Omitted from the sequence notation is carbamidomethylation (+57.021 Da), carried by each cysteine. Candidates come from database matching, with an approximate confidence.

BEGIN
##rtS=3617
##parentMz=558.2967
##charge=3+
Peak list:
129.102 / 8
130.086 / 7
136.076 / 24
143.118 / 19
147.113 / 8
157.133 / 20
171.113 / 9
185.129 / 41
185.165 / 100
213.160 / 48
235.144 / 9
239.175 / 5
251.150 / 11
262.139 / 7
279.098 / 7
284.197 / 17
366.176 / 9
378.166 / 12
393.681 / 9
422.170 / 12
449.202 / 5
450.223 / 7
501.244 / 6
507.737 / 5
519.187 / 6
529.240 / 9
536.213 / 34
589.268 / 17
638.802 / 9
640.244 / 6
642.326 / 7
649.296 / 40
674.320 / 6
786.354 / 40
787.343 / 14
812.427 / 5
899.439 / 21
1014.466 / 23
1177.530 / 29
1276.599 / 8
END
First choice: IVLAVYDLHLNCDK
Posterior probability: 99%
PTMs: only the fixed ones; Mass error: +1.7 ppm; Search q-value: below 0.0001; From protein: CUB domain-containing protein (JEQ12_011725, A0A836CSK9); Organism: Ovis aries; Residues whose order the peaks leave open: I1-V2
Interpreted peaks: 147.11 -> y1, 262.14 -> y2, 422.17 -> y3, 536.21 -> y4, 649.30 -> y5, 786.35 -> y6, 393.68 -> y6++, 899.44 -> y7, 450.22 -> y7++, 1014.47 -> y8, 507.74 -> y8++, 1177.53 -> y9, 589.27 -> y9++, 1276.60 -> y10, 638.80 -> y10++, 674.32 -> y11++, 213.16 -> b2, 129.10 -> y1-H2O, 130.09 -> y1-NH3, 519.19 -> y4-NH3, 185.17 -> a2, 143.12 -> int AV-CO, 157.13 -> int LA-CO, 171.11 -> int AV, 185.13 -> int LA, 251.15 -> int LH, 279.10 -> int YD, 284.20 -> int VLA, 366.18 -> int DLH, 378.17 -> int VYD, 449.20 -> int AVYD, 529.24 -> int YDLH, 136.08 -> imm Y

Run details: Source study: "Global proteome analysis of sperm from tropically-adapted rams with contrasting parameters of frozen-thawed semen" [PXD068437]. The origin of the sample is Ovis aries. Experimental condition: strain: hair sheep. Digestion of the proteins employed trypsin. Note that the instrument was Q Exactive Plus.